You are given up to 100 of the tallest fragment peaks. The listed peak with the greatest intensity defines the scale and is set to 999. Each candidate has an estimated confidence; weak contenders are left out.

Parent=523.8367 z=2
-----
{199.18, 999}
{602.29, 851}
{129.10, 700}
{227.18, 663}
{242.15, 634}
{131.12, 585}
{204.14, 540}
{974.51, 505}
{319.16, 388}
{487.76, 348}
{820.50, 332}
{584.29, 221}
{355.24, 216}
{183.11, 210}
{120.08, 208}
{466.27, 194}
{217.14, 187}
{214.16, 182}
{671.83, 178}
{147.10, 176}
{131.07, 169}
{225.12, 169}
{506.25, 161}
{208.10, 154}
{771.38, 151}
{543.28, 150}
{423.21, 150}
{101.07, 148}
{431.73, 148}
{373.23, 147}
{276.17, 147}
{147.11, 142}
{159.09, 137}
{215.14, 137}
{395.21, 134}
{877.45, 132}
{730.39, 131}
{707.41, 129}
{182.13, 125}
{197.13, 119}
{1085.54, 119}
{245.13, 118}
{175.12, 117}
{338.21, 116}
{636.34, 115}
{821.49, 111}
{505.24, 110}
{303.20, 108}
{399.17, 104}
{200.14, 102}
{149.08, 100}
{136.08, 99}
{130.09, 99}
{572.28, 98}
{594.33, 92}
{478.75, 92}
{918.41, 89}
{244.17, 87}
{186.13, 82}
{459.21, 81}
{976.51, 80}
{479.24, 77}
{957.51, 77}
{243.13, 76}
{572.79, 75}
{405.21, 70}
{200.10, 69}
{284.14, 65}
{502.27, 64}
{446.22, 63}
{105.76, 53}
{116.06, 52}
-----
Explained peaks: 101.07 = imm Q; 129.10 = y1-H2O; 130.09 = y1-NH3; 136.08 = imm Y; 147.11 = y1; 186.13 = y2-H2O; 199.18 = a2; 204.14 = y2; 225.12 = y4-NH3^2+; 227.18 = b2; 303.20 = y3; 355.24 = LLQ internal; 466.27 = y4; 594.33 = y5; 707.41 = y6; 820.50 = y7
Top hit: LLLLQYVGK (confidence 99%)
Precursor error: +5.0 ppm; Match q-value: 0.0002; Source protein: MIOREX complex component 5 (MRX5, P47007); Position in protein: 128-136; Precursor neutral mass: 1045.659 Da; Order taken from the database: none

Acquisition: Sample: Saccharomyces cerevisiae. Conditions of this sample: material: mitochondria; genotype: wild type; method: Orbitrap Exploris 480, DDA positive mode. Peptides were produced with trypsin as the protease. Peptides were fragmented with HCD.